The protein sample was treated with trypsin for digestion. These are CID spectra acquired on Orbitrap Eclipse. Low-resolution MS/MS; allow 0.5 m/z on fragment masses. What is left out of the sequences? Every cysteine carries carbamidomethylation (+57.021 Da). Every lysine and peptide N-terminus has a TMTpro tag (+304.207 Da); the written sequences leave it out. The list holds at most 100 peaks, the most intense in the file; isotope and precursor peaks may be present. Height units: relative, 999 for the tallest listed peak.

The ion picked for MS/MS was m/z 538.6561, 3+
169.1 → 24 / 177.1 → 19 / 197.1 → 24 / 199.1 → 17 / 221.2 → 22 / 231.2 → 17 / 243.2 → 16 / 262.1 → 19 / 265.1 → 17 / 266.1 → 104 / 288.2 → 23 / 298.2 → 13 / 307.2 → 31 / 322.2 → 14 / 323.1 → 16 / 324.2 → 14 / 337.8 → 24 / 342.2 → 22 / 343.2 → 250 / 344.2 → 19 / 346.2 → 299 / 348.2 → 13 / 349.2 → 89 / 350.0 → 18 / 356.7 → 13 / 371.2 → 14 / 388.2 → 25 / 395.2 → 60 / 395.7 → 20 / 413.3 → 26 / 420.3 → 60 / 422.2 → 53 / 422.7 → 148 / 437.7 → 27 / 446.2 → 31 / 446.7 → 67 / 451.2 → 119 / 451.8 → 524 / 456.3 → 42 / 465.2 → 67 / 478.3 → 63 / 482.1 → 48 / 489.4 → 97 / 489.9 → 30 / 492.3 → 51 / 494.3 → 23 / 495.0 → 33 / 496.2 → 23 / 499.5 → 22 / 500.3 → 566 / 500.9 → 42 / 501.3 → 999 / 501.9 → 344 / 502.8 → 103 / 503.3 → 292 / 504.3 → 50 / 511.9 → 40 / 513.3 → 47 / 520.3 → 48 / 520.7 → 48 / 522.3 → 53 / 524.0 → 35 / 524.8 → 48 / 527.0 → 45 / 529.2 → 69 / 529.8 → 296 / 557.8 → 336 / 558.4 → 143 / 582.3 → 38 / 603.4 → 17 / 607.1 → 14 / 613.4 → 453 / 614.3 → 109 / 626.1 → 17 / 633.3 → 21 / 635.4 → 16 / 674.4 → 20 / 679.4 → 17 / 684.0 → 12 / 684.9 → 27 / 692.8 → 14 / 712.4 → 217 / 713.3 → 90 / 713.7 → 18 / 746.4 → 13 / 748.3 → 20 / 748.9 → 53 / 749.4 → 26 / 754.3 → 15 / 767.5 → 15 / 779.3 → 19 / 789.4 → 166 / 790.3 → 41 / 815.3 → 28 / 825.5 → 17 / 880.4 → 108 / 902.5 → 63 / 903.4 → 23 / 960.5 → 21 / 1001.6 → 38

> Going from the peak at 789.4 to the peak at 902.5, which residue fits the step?
For a gap of 113.1, the match is leucine or isoleucine (L/I), with residue mass 113.1.

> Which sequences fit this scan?
1) LQGADLVIPDLR - 99%

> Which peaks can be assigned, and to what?
501.3 is b7^2, 500.3 is y4, 451.8 is b6^2, 613.4 is y5, 557.8 is b8^2, 712.4 is y6, 789.4 is b5, 614.3 is y5 isotope, 713.3 is y6 isotope, 902.5 is b6, 790.3 is b5 isotope, 1001.6 is b7, 413.3 is y7^2, 288.2 is y2, 903.4 is b6 isotope

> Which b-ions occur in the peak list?
b5, b6, b7 and b8.

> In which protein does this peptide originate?
UDP-N-acetylglucosamine 1-carboxyvinyltransferase (murA, A0A291Q9L6), residues 385 to 396.

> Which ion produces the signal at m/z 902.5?
The peak at m/z 902.5 comes from b6, that is, the first 6 residues (LQGADL), charge 1+.